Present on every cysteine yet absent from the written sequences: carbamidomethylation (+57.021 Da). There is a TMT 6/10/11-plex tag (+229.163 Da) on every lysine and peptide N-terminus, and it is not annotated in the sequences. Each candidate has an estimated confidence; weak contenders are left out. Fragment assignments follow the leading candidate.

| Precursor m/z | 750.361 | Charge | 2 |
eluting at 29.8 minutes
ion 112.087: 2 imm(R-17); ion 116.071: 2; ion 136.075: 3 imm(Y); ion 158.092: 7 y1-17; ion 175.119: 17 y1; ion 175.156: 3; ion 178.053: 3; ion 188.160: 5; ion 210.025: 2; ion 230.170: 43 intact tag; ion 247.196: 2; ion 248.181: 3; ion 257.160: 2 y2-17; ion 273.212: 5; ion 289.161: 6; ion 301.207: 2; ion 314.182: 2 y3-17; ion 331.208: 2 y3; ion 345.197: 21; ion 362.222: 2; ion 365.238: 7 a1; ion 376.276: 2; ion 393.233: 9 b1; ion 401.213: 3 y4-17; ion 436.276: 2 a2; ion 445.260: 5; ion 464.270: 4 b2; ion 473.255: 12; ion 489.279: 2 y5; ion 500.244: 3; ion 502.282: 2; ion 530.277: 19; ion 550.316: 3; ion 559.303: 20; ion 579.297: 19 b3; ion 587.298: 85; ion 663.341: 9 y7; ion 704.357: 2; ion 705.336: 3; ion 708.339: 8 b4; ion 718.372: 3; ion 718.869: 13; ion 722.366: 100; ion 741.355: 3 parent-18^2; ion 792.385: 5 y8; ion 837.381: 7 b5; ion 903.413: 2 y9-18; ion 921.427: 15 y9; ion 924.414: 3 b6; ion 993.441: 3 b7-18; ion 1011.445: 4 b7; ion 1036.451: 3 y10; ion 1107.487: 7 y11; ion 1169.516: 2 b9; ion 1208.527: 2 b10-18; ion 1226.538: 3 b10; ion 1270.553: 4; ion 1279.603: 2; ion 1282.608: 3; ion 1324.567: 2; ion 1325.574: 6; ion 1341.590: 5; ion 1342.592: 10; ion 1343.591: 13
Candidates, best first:
1. YADEESSASGVR	almost certain, 99%
Intensity explained: 35%
Bonds covered: 10 of 11
Order taken from the database: A8-S9

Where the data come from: Cleaved with trypsin.